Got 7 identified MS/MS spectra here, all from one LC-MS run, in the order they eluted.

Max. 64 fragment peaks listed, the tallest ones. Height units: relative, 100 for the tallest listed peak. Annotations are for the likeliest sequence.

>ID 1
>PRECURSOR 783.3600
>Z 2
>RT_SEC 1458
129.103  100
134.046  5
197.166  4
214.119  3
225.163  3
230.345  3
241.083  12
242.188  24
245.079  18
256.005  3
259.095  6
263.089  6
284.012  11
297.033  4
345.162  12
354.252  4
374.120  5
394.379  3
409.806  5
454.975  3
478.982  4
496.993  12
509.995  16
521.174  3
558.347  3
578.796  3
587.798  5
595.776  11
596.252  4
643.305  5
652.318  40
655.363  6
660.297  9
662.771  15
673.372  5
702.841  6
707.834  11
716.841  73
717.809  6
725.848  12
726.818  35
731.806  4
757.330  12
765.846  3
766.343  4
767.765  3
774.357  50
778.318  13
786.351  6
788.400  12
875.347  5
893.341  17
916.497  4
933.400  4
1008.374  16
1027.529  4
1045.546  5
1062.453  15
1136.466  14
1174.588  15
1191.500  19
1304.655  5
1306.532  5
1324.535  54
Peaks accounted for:
b12²⁺ 716.841
y11 1324.535
parent-H2O²⁺ 774.357
b11²⁺ 652.318
y12²⁺ 726.818
b2 242.188
y2-H2O 245.079
y7 893.341
y8 1008.374
b10 1174.588
y11²⁺ 662.771
y9 1136.466
y6 778.318
internal EE-H2O 241.083
b7 788.400
b12-H2O²⁺ 707.834
y12-H2O²⁺ 717.809
b6-H2O 655.363
y2 263.089
internal EE 259.095
b9 1045.546
y11-H2O 1306.532
b6 673.372
b11-H2O²⁺ 643.305
y1 134.046
b10²⁺ 587.798
y3-H2O 374.120
b8 916.497
b9-H2O 1027.529
b5 558.347
y4 521.174
b2-NH3 225.163
b10-H2O²⁺ 578.796
Possible identities: {"LKGMKDDKEEEED": "99%"}
Calculated monoisotopic mass: 1564.6927 Da | Matched intensity: 62% | Neutral mass: 1564.705 Da

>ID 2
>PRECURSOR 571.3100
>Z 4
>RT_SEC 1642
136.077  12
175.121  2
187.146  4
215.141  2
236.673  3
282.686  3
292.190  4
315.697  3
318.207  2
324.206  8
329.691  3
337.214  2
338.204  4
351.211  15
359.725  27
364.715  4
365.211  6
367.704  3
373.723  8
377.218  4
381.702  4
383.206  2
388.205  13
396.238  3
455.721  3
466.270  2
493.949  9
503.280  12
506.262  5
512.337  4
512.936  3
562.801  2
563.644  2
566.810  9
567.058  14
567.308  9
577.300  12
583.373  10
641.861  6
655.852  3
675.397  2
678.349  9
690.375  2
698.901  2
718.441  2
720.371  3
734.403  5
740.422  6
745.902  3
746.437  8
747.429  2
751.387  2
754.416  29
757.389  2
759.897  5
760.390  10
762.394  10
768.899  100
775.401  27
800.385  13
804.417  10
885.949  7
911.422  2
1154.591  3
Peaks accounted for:
y14²⁺ 768.899
b13²⁺ 754.416
y7 775.401
parent-NH3⁴⁺ 567.058
y7²⁺ 388.205
b13³⁺ 503.280
y5 577.300
imm Y 136.077
y15²⁺ 804.417
y14-NH3²⁺ 760.390
parent-NH3⁴⁺ isotope 567.308
y6 678.349
parent-H2O⁴⁺ 566.810
b6 746.437
b6²⁺ 373.723
y16²⁺ 885.949
b6-NH3²⁺ 365.211
b11²⁺ 641.861
y4 506.262
y14-H2O²⁺ 759.897
b5²⁺ 338.204
b4 512.337
b6-H2O²⁺ 364.715
y3 377.218
y14³⁺ 512.936
y13²⁺ 720.371
b5-NH3²⁺ 329.691
y12²⁺ 655.852
b13-NH3²⁺ 745.902
y11 1154.591
b5 675.397
internal PER 383.206
a6 718.441
y7-H2O 757.389
y1 175.121
Possible identities: {"RKVQYAPERPGPQPTAETTR": "99%"}
Calculated monoisotopic mass: 2281.1927 Da | Matched intensity: 70% | Neutral mass: 2281.211 Da

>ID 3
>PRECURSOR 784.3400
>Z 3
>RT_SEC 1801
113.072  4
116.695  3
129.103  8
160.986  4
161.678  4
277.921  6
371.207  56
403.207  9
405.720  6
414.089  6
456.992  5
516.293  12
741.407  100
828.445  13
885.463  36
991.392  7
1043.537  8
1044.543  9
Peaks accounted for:
y6 741.407
y6²⁺ 371.207
y8 885.463
y7 828.445
y4 516.293
y10 isotope 1044.543
y3 403.207
y10 1043.537
y7-H2O²⁺ 405.720
Possible identities: {"[Carbamyl]-M[Oxidation]KDDKEEEEDGTGSPQLNNR": "90%"}
Calculated monoisotopic mass: 2349.9979 Da | Matched intensity: 84% | Neutral mass: 2349.998 Da

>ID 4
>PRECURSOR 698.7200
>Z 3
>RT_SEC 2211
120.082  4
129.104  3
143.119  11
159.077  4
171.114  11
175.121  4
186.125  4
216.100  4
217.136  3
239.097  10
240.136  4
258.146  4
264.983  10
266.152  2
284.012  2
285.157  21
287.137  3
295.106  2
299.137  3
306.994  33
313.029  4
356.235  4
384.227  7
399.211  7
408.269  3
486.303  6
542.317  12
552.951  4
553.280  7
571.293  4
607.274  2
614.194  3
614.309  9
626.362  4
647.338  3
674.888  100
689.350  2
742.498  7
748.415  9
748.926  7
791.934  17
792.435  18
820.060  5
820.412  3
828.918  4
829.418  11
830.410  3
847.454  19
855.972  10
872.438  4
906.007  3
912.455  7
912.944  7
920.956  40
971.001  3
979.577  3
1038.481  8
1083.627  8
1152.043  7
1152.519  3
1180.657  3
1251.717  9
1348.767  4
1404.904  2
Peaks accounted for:
y12²⁺ 674.888
b3 285.157
y15-NH3²⁺ 847.454
y14²⁺ isotope 792.435
y14²⁺ 791.934
y9²⁺ 542.317
b2 171.114
a2 143.119
y15²⁺ 855.972
y13²⁺ 748.415
y11 1251.717
y9 1083.627
b4 384.227
y6 742.498
y4 486.303
y12 1348.767
y1 175.121
y11²⁺ 626.362
y3-H2O²⁺ 186.125
imm F 120.082
internal QS 216.100
a4 356.235
internal PPA 266.152
internal PPAPED 607.274
Possible identities: {"VANVQSFPPAPEDKKPLTR": "99%"}
Calculated monoisotopic mass: 2093.1269 Da | Matched intensity: 55% | Neutral mass: 2093.138 Da

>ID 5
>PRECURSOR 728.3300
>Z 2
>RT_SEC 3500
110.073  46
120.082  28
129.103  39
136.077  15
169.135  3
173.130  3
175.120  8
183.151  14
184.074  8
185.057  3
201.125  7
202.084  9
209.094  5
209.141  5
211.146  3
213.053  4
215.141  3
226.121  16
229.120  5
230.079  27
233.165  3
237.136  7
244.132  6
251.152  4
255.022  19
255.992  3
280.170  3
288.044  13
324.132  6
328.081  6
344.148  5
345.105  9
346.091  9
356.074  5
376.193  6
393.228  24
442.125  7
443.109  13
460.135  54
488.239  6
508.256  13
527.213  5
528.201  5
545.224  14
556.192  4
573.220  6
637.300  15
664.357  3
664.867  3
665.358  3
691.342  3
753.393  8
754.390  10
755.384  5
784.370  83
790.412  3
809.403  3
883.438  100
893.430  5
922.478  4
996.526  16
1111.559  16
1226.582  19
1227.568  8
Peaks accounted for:
y7 883.438
y6 784.370
b4 460.135
imm F 120.082
b2 230.079
y3 393.228
y10 1226.582
y9 1111.559
y8 996.526
y5 637.300
a5 545.224
b4-NH3 443.109
y4 508.256
internal DDD 346.091
a2 202.084
b3 345.105
y1 175.120
b4-H2O 442.125
internal DI-CO 201.125
b3-NH3 328.081
internal VFE 376.193
b5 573.220
internal DI 229.120
internal DDI 344.148
b2-NH3 213.053
b5-NH3 556.192
Possible identities: {"NDDDIVFEDFAR": "99%"}
Calculated monoisotopic mass: 1454.6314 Da | Matched intensity: 63% | Neutral mass: 1454.645 Da

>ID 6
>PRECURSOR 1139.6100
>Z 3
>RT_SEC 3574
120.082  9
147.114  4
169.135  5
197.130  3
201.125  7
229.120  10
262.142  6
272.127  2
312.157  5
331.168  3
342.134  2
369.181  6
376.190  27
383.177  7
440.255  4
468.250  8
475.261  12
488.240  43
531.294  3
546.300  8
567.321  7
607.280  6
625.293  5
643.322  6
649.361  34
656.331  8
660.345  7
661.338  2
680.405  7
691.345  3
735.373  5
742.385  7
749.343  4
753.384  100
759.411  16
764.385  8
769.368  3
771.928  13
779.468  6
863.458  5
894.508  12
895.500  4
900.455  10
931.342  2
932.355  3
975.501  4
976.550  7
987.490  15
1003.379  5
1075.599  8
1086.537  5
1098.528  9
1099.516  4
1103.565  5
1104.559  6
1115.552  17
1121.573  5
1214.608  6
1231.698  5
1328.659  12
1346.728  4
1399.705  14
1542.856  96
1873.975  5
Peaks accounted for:
y7 753.384
y4 488.240
internal DLF 376.190
y10 1115.552
y9 987.490
y13 1399.705
y12 1328.659
internal DLFV 475.261
y8 900.455
y10-NH3 1098.528
imm F 120.082
y6 656.331
y11 1214.608
y2 262.142
internal PPAPED 607.280
y7-H2O 735.373
y1 147.114
y13-H2O²⁺ 691.345
internal PED 342.134
Possible identities: {"REDLDVLGLTFRKDLFVANVQSFPPAPEDK": "90%"}
Calculated monoisotopic mass: 3415.7776 Da | Matched intensity: 45% | Neutral mass: 3415.808 Da

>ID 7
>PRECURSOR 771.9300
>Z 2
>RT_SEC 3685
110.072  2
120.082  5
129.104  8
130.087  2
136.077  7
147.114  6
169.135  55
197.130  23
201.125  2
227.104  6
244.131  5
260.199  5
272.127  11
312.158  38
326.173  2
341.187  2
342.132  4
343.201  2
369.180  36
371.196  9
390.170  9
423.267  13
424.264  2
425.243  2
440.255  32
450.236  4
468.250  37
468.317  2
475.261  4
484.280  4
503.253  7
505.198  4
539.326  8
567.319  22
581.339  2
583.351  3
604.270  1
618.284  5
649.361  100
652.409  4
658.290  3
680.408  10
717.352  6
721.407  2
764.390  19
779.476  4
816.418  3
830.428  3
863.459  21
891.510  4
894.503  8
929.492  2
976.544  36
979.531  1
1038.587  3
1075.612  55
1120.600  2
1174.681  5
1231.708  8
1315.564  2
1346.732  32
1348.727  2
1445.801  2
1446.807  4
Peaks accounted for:
y5 649.361
a2 169.135
y9 1075.612
b3 312.158
b5 468.250
y8 976.544
b4 369.180
a5 440.255
y12 1346.732
b2 197.130
b6 567.319
y7 863.459
y6 764.390
y3 423.267
internal VDG 272.127
b7 680.408
internal VDGV 371.196
internal PEY 390.170
y1-H2O 129.104
y11 1231.708
a6 539.326
b9 894.503
imm Y 136.077
internal PEYL 503.253
internal PE 227.104
y1 147.114
y10 1174.681
y2 260.199
b8 779.476
internal DPE 342.132
a7 652.409
y13 isotope 1446.807
b5-H2O 450.236
internal DPEY 505.198
y1-NH3 130.087
y13 1445.801
b11 1120.600
internal LVDP 425.243
a4 341.187
Possible identities: {"PVDGVVLVDPEYLK": "99%"}
Calculated monoisotopic mass: 1541.8341 Da | Matched intensity: 90% | Neutral mass: 1541.845 Da

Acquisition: Organism: Homo sapiens. Fragmentation used: HCD.